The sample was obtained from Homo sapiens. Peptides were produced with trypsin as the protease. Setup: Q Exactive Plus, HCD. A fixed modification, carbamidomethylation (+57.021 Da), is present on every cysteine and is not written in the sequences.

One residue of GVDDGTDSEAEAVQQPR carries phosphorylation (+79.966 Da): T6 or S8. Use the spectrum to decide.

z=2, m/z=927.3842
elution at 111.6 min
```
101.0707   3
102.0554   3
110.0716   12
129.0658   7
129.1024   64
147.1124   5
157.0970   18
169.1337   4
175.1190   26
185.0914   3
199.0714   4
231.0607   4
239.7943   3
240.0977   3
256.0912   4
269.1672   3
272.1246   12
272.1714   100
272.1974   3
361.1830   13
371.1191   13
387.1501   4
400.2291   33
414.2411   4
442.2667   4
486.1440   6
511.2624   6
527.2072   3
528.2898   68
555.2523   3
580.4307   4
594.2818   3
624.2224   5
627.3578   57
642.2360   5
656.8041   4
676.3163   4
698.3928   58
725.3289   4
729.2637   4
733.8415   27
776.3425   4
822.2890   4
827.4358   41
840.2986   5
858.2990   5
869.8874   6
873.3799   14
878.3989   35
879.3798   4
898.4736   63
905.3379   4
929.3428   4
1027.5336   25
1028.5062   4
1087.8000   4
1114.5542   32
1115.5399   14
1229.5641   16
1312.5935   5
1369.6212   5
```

GVDDGT(+79.97)DSEAEAVQQPR, modified at T6. Agreement with y10 at 1114.5542 and y11 at 1229.5641 is found for T6 but not for S8.

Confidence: near certain, 99%
Peaks accounted for:
ion	m/z
y1 +R	175.1190
y2 +P	272.1714
y3 +Q	400.2291
y4 +Q	528.2898
y5 +V	627.3578
y6 +A	698.3928
y7 +E	827.4358
y8 +A	898.4736
y10 +SE	1114.5542
y11 +D	1229.5641
b2 +GV	157.0970
b3 +D	272.1246
b4 +D	387.1501
y4-NH3	511.2624
y12-H3PO4 2+	656.8041
y13-H3PO4	1369.6212
b6-H3PO4	527.2072
b7-H3PO4	642.2360
b8-H3PO4	729.2637
b10-H3PO4	929.3428
a2	129.1024
p-H3PO4 2+	878.3989
internal DD	231.0607
Imm-Q	101.0707
Imm-E	102.0554